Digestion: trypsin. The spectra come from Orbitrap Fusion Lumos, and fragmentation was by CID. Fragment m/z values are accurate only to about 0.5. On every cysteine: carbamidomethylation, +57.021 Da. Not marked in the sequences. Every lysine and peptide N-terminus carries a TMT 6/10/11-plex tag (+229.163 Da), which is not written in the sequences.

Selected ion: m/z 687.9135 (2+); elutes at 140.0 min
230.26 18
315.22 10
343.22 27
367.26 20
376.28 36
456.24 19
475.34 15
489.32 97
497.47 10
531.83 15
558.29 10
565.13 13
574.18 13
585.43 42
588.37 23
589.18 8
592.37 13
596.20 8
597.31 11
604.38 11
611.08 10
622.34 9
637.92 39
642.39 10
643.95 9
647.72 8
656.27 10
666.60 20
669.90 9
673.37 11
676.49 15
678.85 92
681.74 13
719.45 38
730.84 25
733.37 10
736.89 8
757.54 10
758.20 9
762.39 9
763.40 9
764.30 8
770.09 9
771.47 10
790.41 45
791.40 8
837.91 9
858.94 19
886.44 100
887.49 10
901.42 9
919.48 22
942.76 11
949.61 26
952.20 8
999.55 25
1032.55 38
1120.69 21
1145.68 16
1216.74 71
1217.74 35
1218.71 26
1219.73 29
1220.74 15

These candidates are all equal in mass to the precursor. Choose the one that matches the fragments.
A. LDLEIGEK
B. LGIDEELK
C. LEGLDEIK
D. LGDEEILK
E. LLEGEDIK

Pick E, LLEGEDIK.

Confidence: 99%
Annotation: a_1 at 315.22 | b_1 at 343.22 | y_4(2+) at 367.26 | y_1 at 376.28 | b_2 at 456.24 | y_2 at 489.32 | b_3 at 585.43 | y_3 at 604.38 | b_4 at 642.39 | prec-H2O(2+) at 678.85 | y_4 at 733.37 | b_5 at 771.47 | y_5 at 790.41 | y_5 13C at 791.40 | b_6 at 886.44 | b_6 13C at 887.49 | y_6-H2O at 901.42 | y_6 at 919.48 | b_7 at 999.55 | y_7 at 1032.55